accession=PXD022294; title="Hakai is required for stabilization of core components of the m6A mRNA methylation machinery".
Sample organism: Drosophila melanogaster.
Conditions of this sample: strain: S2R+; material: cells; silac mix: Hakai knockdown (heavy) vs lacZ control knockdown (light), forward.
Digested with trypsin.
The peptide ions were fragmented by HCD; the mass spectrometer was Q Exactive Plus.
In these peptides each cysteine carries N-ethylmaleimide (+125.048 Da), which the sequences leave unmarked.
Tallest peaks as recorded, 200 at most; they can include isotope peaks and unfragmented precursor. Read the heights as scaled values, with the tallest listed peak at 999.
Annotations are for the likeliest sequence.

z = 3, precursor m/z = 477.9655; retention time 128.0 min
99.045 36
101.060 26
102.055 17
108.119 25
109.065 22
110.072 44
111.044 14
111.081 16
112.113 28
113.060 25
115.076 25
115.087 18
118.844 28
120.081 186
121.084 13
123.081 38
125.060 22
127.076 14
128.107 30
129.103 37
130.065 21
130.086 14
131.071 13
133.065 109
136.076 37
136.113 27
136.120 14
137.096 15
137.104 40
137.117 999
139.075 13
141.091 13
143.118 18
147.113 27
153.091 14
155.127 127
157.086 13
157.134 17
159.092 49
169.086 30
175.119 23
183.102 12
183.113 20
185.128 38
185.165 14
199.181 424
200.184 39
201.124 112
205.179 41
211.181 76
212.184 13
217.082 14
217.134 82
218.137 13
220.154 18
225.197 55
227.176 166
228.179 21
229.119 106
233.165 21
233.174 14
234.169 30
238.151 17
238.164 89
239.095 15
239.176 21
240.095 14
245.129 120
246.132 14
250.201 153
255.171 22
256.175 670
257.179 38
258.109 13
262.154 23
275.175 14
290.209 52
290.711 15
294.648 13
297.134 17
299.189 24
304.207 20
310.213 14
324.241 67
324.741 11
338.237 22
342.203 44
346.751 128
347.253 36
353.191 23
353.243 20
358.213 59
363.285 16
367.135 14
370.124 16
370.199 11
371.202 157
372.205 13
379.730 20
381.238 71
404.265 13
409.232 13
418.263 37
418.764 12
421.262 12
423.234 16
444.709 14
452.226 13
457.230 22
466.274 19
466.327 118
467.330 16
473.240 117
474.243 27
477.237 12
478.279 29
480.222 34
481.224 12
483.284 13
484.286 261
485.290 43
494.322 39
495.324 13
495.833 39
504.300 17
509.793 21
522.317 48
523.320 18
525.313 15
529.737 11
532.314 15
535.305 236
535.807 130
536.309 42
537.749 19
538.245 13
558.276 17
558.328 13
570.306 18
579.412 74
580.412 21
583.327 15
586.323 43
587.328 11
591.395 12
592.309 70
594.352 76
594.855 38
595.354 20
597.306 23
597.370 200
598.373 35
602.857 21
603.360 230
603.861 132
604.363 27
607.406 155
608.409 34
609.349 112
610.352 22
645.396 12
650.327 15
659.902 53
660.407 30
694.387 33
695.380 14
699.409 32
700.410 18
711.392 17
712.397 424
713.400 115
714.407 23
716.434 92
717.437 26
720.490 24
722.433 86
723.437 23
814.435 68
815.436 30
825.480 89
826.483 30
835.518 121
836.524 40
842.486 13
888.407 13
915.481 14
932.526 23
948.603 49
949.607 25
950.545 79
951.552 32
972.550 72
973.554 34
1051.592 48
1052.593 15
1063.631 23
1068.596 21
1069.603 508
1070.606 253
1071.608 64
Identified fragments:
- 137.117: y1-H2O
- 256.175: y2
- 1069.603: y9
- 199.181: a2
- 712.397: y6
- 484.286: y4
- 1070.606: y9 isotope
- 535.305: y9²⁺
- 603.360: y10²⁺
- 597.370: y5
- 120.081: imm(F)
- 227.176: b2
- 371.202: y3
- 607.406: b5
- 250.201: internal-LK[+8.0142]
- 603.861: y10²⁺ isotope
- 535.807: y9²⁺ isotope
- 155.127: y1
- 835.518: b7
- 245.129: internal-PF
- 473.240: internal-PFID
- 713.400: y6 isotope
- 201.124: internal-ID-CO
- 229.119: internal-ID
- 825.480: y7
- 238.164: y2-H2O
- 217.134: internal-PF-CO
- 594.352: y10-H2O²⁺
- 579.412: a5
- 972.550: y8
- 381.238: internal-K[+8.0142]PF
- 1071.608: y9 2nd isotope
- 358.213: internal-PFI
- 659.902: y11²⁺
- 948.603: b8
- 1051.592: y9-H2O
- 342.203: internal-IDL
- 586.323: internal-PFIDL
- 485.290: y4 isotope
- 536.309: y9²⁺ 2nd isotope
- 836.524: b7 isotope
- 200.184: a2 isotope
- 494.322: internal-LK[+8.0142]PF
- 594.855: y10-H2O²⁺ isotope
- 257.179: y2 isotope
- 418.263: b7²⁺
- 347.253: internal-LK[+8.0142]P
- 598.373: y5 isotope
- 608.409: b5 isotope
- 973.554: y8 isotope
- 694.387: y6-H2O
- 699.409: internal-PFIDLL
- 234.169: internal-K[+8.0142]P
- 826.483: y7 isotope
- 660.407: y11²⁺ isotope
- 474.243: internal-PFID isotope
- 604.363: y10²⁺ 2nd isotope
- 949.607: b8 isotope
- 720.490: b6
- 299.189: y5²⁺
- 714.407: y6 2nd isotope
- 353.191: y3-H2O
- 457.230: internal-DLLD
- 228.179: b2 isotope
- 580.412: a5 isotope
- 304.207: b5²⁺
- 595.354: y10-H2O²⁺ 2nd isotope
- 466.274: y4-H2O
- 700.410: internal-PFIDLL isotope
- 363.285: b3
- 1052.593: y9-H2O isotope
- 217.082: internal-DT
- 246.132: internal-PF isotope
- 218.137: internal-PF-CO isotope
- 372.205: y3 isotope
- 121.084: imm(F) isotope
- 495.324: internal-LK[+8.0142]PF isotope
- 418.764: b7²⁺ isotope
- 587.328: internal-PFIDL isotope
Call: ILK[+8.0142]PFIDLLDTK[+8.0142]
Conf.: 0.99
Alternatives: nothing close
Chemical formula: C56[13C]12H114N10[15N]4O18
Precursor mass error: +1.9 ppm
Share of listed intensity explained: 71%
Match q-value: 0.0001
Source protein: Importin subunit alpha (Pen, P52295)
Observed mass: 1430.875 Da